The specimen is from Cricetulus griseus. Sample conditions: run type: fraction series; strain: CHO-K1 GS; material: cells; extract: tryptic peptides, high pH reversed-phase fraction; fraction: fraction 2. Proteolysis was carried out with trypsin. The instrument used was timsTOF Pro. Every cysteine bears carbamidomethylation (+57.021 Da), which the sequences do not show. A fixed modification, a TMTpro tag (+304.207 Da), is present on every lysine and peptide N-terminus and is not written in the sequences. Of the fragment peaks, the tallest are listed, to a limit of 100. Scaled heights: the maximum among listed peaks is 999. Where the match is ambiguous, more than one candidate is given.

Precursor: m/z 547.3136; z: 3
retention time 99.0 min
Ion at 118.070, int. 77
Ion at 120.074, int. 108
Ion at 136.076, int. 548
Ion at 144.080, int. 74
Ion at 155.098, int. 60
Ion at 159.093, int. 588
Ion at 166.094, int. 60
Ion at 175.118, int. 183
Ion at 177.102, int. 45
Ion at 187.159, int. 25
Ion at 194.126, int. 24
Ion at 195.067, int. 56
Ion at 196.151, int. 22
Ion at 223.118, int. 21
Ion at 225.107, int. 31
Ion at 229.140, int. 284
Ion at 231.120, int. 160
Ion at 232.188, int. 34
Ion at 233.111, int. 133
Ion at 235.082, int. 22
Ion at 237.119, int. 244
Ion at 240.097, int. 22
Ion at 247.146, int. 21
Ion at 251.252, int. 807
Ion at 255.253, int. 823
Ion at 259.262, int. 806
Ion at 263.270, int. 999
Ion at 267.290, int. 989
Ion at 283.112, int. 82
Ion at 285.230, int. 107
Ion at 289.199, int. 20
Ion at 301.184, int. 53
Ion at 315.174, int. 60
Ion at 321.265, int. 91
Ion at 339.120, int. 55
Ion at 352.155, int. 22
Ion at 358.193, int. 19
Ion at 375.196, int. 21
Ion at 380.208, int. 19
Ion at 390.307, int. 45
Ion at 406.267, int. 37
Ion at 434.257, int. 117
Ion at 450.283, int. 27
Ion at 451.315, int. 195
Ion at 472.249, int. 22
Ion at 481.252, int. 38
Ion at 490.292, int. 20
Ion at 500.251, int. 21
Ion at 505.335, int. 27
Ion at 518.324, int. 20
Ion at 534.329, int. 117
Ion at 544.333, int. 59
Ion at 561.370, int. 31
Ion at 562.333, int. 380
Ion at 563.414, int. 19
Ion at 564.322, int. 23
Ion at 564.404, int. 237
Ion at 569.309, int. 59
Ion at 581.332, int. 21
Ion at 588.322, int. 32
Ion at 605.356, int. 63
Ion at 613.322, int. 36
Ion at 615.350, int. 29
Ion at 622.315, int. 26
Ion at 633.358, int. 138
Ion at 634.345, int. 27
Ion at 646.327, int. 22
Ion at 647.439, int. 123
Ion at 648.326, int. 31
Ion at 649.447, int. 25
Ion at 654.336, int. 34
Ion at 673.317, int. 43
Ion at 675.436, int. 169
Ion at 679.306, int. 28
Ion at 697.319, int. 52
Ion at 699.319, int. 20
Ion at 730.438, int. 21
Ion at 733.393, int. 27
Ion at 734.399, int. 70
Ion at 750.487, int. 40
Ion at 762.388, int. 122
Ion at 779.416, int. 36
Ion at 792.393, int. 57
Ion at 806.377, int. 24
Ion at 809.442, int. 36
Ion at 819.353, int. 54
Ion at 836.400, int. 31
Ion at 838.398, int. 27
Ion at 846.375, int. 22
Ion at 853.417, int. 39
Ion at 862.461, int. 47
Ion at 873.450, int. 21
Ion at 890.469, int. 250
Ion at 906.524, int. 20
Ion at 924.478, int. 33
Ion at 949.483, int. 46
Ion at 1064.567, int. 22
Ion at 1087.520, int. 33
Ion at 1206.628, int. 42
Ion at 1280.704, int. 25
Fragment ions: y(1) = 451.315, y(2) = 564.404, y(3) = 750.487, b(1) = 434.257, b(3) = 633.358, b(4) = 762.388, b(5) = 890.469, b(3)-H2O = 615.350, a(1) = 406.267, a(2) = 534.329, a(3) = 605.356, a(4) = 734.399, a(5) = 862.461, immonium W = 159.093
Best hit: EQAEQWLK 0.98
Molecular formula: C62[13C]14H120N14[15N]4O21; Precursor error: -2.2 ppm; Explained intensity: 18%; Bond coverage: 6 of 7; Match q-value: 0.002; Protein match: Actin filament-associated protein 1 (Afap1, A0A8C2MWP3); Protein positions: 235-242; Stretches of unproven order: Q2-A3